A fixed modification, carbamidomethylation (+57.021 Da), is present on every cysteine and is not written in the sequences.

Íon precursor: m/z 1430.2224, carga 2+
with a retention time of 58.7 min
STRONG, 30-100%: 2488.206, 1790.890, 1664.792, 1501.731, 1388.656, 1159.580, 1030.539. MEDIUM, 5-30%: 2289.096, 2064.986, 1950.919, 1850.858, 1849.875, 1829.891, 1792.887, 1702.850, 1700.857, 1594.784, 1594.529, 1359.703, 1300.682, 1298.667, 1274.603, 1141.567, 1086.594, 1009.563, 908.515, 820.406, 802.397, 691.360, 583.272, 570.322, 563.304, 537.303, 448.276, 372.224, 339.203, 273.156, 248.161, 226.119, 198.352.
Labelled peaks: 226.119 b3-H2O, 248.161 y2, 273.156 int. SGK, 339.203 int. PQL, 372.224 b4, 448.276 y4, 537.303 int. PTPQL, 563.304 y5, 570.322 b6, 583.272 int. PIEQD, 691.360 y6, 802.397 y7-H2O, 820.406 y7, 908.515 b9, 1009.563 b10, 1030.539 y9, 1141.567 y10-H2O, 1159.580 y10, 1274.603 y11, 1388.656 y12, 1501.731 y13, 1664.792 y14, 1700.857 b15, 1829.891 b16, 1850.858 y15, 2064.986 y17, 2488.206 y21
Suggested sequence: VSGKPTPQLTWYLNDEPIEQDSITK (prob. 0.99)
Mods: none; Chemical formula: C128H199N31O43; Matched intensity: 66%; Protein: Putative titin (G4V6G9); Location: 594-618; Species: Schistosoma mansoni; Observed mass: 2858.430 Da

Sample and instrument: Derived from Schistosoma mansoni. Experimental condition: material: esophageal fragment; time: adult, 45 days after mouse infection. Protease: trypsin.